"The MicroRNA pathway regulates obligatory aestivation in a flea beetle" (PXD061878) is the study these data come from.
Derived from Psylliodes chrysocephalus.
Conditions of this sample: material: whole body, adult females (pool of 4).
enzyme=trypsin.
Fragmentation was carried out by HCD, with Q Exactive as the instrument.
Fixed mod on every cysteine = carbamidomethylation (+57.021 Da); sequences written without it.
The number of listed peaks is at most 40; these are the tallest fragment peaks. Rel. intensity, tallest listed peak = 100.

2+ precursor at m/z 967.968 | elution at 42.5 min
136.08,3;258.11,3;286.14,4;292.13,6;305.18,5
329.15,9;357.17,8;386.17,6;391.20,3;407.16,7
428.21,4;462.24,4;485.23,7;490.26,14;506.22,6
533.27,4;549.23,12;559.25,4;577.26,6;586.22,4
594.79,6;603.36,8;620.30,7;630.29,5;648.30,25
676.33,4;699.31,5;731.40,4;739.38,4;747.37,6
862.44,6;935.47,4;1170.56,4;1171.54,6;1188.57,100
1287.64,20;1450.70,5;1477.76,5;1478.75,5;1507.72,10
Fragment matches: 305.18 = y3 +TGK, 490.26 = y5 +GQ, 731.40 = y7 +QI, 862.44 = y8 +M, 1188.57 = y11 +PND, 594.79 = y11++, 1287.64 = y12 +V, 1450.70 = y13 +Y, 1507.72 = y14 +G, 357.17 = b4, 428.21 = b5 +A, 485.23 = b6 +G, 648.30 = b7 +Y, 747.37 = b8 +V, 1170.56 = y11-H2O, 1171.54 = y11-NH3, 630.29 = b7-H2O, 620.30 = a7, 286.14 = internal AVD, 292.13 = internal AGY, 391.20 = internal AGYV, 407.16 = internal DAGY, 586.22 = internal PNDMQ, 699.31 = internal PNDMQI, 136.08 = immonium Y
Rank 1: AAVDAGYVPNDMQIGQTGK 0.99
Elemental formula: C82H131N23O29S | Calculated monoisotopic mass: 1933.9204 Da | Explained intensity: 76% | Cleavages seen: 9 of 18 | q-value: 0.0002 | From protein: Electron transfer flavoprotein subunit alpha (PSYICH_LOCUS4205, A0A9P0CMN7) | Position in protein: 248-266 | Organism: Psylliodes chrysocephalus | Residues the ladder does not order: A1-D4, P9-D11, Q13-I14, G15-Q16, T17-K19